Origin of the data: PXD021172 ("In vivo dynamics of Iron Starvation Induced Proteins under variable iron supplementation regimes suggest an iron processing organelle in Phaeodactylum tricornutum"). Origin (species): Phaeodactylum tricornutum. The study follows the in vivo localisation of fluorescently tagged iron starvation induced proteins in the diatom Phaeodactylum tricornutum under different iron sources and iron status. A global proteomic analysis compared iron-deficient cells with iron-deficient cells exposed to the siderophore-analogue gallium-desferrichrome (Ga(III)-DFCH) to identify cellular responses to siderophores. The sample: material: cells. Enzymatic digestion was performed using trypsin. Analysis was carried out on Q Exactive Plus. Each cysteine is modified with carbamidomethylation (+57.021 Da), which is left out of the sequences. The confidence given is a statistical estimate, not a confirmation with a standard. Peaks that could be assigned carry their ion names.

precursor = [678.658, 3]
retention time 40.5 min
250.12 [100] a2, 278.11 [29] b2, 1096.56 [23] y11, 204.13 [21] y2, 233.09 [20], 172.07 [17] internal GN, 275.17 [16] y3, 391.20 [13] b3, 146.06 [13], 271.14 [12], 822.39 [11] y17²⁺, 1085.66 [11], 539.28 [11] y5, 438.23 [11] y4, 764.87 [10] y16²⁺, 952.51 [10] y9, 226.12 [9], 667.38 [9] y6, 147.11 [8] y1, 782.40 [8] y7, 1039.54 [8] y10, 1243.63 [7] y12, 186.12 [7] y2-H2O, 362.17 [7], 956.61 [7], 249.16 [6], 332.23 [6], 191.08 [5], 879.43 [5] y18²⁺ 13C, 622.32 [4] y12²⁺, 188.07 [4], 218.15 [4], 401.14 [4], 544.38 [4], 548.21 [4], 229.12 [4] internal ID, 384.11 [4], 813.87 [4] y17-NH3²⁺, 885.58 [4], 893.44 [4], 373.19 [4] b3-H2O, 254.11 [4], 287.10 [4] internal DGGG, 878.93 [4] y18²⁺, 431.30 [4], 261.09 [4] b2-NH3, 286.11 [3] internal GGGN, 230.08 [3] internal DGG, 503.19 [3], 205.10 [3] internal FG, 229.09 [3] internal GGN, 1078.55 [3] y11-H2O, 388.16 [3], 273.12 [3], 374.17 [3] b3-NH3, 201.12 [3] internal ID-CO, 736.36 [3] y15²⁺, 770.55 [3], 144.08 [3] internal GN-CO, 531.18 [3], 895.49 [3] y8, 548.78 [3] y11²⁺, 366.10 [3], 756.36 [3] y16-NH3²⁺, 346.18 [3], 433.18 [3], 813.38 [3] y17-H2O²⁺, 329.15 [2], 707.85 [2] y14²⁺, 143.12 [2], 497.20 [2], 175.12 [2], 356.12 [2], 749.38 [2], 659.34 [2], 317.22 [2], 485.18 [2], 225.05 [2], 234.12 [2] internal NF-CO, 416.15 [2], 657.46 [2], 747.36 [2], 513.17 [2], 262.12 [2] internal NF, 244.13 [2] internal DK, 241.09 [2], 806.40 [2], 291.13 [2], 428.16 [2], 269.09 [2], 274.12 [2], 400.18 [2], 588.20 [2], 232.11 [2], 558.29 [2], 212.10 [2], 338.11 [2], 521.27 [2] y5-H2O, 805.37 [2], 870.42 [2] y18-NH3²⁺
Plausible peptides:
  NYIDGGGNFGSGLDKTYAGK: 99%
Cleavages seen: 17 of 19
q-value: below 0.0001
Organism: Phaeodactylum tricornutum
Precursor neutral mass: 2032.952 Da